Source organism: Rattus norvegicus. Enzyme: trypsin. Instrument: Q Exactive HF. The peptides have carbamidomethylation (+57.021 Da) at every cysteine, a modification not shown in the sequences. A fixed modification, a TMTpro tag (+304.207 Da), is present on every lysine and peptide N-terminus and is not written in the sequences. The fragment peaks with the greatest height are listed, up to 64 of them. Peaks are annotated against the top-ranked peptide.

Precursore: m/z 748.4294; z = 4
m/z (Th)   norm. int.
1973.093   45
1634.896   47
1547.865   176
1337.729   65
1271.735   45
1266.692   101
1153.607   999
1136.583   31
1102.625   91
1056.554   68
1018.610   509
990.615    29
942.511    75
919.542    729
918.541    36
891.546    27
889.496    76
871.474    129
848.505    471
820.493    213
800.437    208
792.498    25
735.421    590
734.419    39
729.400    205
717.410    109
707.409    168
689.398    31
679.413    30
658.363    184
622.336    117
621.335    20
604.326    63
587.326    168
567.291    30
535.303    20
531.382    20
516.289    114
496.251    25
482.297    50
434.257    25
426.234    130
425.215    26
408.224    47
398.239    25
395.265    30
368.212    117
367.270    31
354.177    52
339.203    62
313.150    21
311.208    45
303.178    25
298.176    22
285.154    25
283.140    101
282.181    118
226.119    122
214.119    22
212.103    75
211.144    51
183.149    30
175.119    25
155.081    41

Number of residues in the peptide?
Length: 30 residues.

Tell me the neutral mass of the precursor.
Applying (m/z − 1.00728) × 4 yields 2989.688 Da.

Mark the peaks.
155.08 int PG, 175.12 y1, 183.15 int PL-CO, 211.14 int PL, 212.10 int PN, 214.12 int AAA, 226.12 int PGA, 282.18 int PLA, 283.14 int PNA, 285.15 int AAAA, 298.18 int LSP, 303.18 y3, 339.20 int PGAL, 354.18 int PNAA, 395.27 int PLAI, 425.22 int PNAAA, 426.23 int PGALS, 434.26 b1, 496.25 int PNAAAA, 516.29 y6, 535.30 b2, 587.33 y7, 604.33 b3-H2O, 622.34 b3, 658.36 y8, 717.41 b4-H2O, 729.40 y9, 735.42 b4, 800.44 y10, 848.51 b5, 871.47 y11, 891.55 a6, 919.54 b6, 942.51 y12, 990.62 a7, 1018.61 b7, 1056.55 y13, 1136.58 y14-NH3, 1153.61 y14, 1266.69 y15, 1337.73 y16, 1547.87 y18, 1634.90 y19, 1973.09 y23

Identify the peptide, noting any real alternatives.
ETSLLAVPGALSPLAIPNAAAAAAAAAAGR
Certainty: confident, 99%